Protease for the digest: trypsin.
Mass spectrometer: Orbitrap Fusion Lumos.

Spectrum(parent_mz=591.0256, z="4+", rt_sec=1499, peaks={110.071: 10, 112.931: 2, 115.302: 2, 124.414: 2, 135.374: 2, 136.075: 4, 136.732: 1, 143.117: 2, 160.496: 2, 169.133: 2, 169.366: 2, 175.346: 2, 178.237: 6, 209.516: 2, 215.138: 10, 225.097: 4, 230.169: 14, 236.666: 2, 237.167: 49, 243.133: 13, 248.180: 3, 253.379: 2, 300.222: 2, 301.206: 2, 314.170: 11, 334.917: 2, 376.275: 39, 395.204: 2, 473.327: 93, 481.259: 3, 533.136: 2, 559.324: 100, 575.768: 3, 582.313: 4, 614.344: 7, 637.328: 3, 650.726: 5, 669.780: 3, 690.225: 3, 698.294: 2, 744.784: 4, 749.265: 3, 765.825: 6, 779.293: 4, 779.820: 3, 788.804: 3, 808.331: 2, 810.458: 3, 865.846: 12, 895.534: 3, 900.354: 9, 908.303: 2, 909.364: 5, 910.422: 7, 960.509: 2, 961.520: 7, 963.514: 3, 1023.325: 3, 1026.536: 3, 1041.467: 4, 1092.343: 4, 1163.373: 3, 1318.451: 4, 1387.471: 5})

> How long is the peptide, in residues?
A total of 20 residues.

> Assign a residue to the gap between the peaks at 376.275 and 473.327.
With a residue mass of 97.053, proline (P) matches the gap of 97.052.

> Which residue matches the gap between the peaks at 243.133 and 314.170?
Measured gap 71.037 versus residue mass 71.037: a match to alanine (A).

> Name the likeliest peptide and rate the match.
1. LEAVSHASDMHC(cam)GYGDSAPK(tmt): near certain

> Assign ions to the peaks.
110.071: Imm-H | 136.075: Imm-Y | 215.138: a2 | 225.097: internal-SH | 230.169: cleaved tag | 237.167: y2^2+ | 243.133: b2 | 314.170: b3 | 376.275: y1 | 395.204: internal-AVSH | 473.327: y2 | 637.328: b6 | 669.780: b12^2+ | 698.294: b13^2+ | 779.820: b14^2+ | 808.331: b15^2+ | 865.846: b16^2+ | 900.354: b17-H2O^2+ | 909.364: b17^2+ | 910.422: b9 | 1041.467: b10

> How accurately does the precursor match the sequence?
Compared with the calculated m/z (591.0255), the error amounts to +0.2 ppm.